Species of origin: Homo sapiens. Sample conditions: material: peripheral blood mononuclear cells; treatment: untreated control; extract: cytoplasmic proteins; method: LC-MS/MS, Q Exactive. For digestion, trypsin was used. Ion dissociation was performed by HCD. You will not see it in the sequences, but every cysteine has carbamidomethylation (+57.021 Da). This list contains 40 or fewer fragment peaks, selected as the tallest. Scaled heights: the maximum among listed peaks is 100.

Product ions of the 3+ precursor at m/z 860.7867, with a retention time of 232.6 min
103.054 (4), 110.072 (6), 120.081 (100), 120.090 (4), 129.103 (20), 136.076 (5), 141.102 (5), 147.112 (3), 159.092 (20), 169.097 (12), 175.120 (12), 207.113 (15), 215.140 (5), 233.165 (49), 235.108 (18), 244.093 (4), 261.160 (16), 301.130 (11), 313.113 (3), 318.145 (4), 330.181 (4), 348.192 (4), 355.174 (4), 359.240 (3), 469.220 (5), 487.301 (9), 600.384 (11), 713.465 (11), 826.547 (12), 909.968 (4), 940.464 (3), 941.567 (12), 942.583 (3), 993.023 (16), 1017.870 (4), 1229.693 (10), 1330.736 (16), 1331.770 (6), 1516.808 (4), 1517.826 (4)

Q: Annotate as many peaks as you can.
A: y1 175.120, y3 359.240, y4 487.301, y5 600.384, y6 713.465, y7 826.547, y8 941.567, y10 1229.693, y11 1330.736, y12 1516.808, y16++ 993.023, b2 261.160, b3 348.192, b3-H2O 330.181, a2 233.165, int PA-CO 141.102, int PA 169.097, int FS-CO 207.113, int FS 235.108, int WN 301.130, int PAW 355.174, int PAWN 469.220, F immonium 120.081, W immonium 159.092

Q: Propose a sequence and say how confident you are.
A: LFSFTPAWNWTCKDLLLQALR
Estimated confidence: 0.99

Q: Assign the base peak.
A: What appears at m/z 120.081 is F immonium, namely the immonium ion of phenylalanine.

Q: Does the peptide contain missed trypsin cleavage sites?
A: Missed after K13; count 1.

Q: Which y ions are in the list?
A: y1, y3, y4, y5, y6, y7, y8, y10, y11, y12 and y16.